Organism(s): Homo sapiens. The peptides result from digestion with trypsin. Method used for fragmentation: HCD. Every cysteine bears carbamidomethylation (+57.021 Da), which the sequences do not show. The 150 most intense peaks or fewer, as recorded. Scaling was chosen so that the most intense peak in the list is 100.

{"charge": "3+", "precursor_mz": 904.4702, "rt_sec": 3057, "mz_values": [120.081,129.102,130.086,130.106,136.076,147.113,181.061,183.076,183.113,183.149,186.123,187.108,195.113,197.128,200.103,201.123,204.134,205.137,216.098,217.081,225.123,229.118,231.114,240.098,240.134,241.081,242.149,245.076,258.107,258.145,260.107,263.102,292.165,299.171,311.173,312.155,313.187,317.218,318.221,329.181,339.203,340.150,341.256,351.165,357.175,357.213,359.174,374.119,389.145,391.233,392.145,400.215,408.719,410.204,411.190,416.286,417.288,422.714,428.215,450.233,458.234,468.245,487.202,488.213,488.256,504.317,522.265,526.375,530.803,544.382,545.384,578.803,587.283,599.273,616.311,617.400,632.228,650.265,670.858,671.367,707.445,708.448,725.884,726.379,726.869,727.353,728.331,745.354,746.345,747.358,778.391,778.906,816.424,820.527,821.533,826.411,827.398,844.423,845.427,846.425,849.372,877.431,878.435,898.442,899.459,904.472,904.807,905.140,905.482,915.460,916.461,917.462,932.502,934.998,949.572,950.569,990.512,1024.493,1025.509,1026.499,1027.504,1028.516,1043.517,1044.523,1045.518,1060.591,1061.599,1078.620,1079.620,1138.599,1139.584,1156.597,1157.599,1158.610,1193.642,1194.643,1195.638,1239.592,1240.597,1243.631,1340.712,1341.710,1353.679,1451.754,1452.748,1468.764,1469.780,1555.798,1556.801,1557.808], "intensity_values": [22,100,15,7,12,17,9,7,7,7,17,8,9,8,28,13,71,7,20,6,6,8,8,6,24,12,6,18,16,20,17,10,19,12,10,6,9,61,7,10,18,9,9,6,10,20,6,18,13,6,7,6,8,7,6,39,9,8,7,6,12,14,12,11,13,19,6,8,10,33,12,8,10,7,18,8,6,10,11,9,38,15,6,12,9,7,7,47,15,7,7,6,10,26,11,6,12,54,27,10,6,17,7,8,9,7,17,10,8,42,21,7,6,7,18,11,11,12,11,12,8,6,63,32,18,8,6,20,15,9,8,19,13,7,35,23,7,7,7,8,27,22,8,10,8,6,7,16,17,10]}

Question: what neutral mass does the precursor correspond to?
Evaluating 3 × (m/z − 1.00728) gives 2710.389 Da.

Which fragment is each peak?
147.113 y1 +K, 204.134 y2 +G, 317.218 y3 +I, 416.286 y4 +V, 544.382 y5 +K, 707.445 y6 +Y, 820.527 y7 +L, 949.572 y8 +E, 1078.620 y9 +E, 1193.642 y10 +D, 1340.712 y11 +F, 670.858 y11++, 1468.764 y12 +Q, 1555.798 y13 +S, 258.145 b2 +KE, 357.213 b3 +V, 488.256 b4 +M, 616.311 b5 +Q, 745.354 b6 +E, 844.423 b7 +V, 422.714 b7++, 915.460 b8 +A, 458.234 b8++, 1043.517 b9 +Q, 522.265 b9++, 1156.597 b10 +L, 578.803 b10++, 1243.631 b11 +S, 129.102 y1-H2O, 130.086 y1-NH3, 186.123 y2-H2O, 187.108 y2-NH3, 530.803 y9-H2O++, 1451.754 y12-NH3, 725.884 y12-H2O++, 726.379 y12-NH3++, 240.134 b2-H2O, 339.203 b3-H2O, 728.331 b6-NH3, 826.411 b7-H2O, 827.398 b7-NH3, 898.442 b8-NH3, 1025.509 b9-H2O, 1026.499 b9-NH3, 1138.599 b10-H2O, 1139.584 b10-NH3, 1353.679 b12-H2O, 816.424 a7, 904.472 p+++, 183.113 internal-LS-H2O, 200.103 internal-AQ, 201.123 internal-LS, 216.098 internal-SQ, 217.081 internal-DE-CO, 229.118 internal-EV, 231.114 internal-VM, 240.098 internal-QE-H2O, 242.149 internal-QL, 245.076 internal-DE, 258.107 internal-QE, 260.107 internal-MQ, 263.102 internal-FD, 292.165 internal-YK, 299.171 internal-VAQ, 311.173 internal-QLS-H2O, 313.187 internal-AQL, 329.181 internal-QLS, 341.256 internal-KVI, 357.175 internal-QEV, 359.174 internal-VMQ, 374.119 internal-DEE, 391.233 internal-YKV, 392.145 internal-FDE, 428.215 internal-QEVA, 487.202 internal-DEEL, 488.213 internal-EVMQ, 504.317 internal-LYKV, 120.081 imm F, 136.076 imm Y, 130.106 y1-H2O isotope, 205.137 y2 isotope, 318.221 y3 isotope, 417.288 y4 isotope, 545.384 y5 isotope, 708.448 y6 isotope, 821.533 y7 isotope, 845.427 b7 isotope, 846.425 b7 2nd isotope, 904.807 p+++ isotope, 905.140 p+++ 2nd isotope, 905.482 p+++ 3rd isotope, 916.461 b8 isotope, 917.462 b8 2nd isotope, 950.569 y8 isotope, 1027.504 b9-NH3 isotope, 1028.516 b9-NH3 2nd isotope, 1044.523 b9 isotope, 1045.518 b9 2nd isotope, 1079.620 y9 isotope, 1157.599 b10 isotope, 1158.610 b10 2nd isotope, 1194.643 y10 isotope, 1195.638 y10 2nd isotope, 1341.710 y11 isotope, 1452.748 y12-NH3 isotope, 1469.780 y12 isotope, 1556.801 y13 isotope, 1557.808 y13 2nd isotope

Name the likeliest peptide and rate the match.
KEVMQEVAQLSQFDEELYKVIGK
Chance of being right: 0.99

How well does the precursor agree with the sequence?
By calculation the m/z is 904.4702, which means an error of 0.0 ppm.

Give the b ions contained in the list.
b2, b3, b4, b5, b6, b7, b8, b9, b10 and b11.